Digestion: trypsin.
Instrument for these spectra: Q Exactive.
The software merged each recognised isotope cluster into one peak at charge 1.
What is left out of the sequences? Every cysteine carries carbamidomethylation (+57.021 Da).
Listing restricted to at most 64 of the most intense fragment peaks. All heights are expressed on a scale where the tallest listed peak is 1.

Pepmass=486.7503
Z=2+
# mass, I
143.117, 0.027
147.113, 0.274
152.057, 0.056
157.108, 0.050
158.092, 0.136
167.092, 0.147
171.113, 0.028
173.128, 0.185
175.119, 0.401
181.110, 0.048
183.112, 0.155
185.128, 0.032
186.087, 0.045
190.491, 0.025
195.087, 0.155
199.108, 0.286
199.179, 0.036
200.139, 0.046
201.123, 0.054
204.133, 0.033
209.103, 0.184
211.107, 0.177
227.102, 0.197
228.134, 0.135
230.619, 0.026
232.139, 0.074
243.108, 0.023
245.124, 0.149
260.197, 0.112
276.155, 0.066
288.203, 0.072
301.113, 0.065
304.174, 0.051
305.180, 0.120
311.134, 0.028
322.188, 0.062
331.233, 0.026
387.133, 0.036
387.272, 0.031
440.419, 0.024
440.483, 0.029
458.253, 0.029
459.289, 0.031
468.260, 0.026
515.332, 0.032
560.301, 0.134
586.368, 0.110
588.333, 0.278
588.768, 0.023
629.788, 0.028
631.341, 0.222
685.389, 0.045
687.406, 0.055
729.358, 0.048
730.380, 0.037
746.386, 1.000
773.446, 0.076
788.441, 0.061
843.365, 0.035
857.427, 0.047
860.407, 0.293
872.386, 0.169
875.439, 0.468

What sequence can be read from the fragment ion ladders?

Precursor neutral mass is 971.486 Da (m/z 486.7503, charge state 2+).

The y series is read from the C-terminus and starts from water plus a proton (19.018):
y1 175.119: +156.101 = R
y2 288.203: +113.084 = L/I
y3 387.272: +99.069 = V
y4 515.332: +128.060 = Q
y5 586.368: +71.036 = A
y7 875.439: +289.071 = a gap (could be C(+57.02) + E, in either order)
From the end of the y ladder to the whole peptide (MH+): 97.05 = P

Starting from a proton (1.007), the b series reads from the N-terminus:
b2 227.102: +226.095 = a gap (could be E + P, in either order)
b3 387.133: +160.031 = C(+57.02)

Across the two ladders, b 227.102 to the complement of y 875.439: 129.04 = E

Calculated mass 971.486 Da; matched peptide PECAQVLR. Note that the steps do not separate L from I.

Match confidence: 0.99
Peaks accounted for:
mz,ion
175.119,y1
288.203,y2
387.272,y3
515.332,y4
586.368,y5
875.439,y7
227.102,b2
387.133,b3
157.108,y1-H2O
158.092,y1-NH3
857.427,y7-H2O
199.108,a2
200.139,internal QV-CO
228.134,internal QV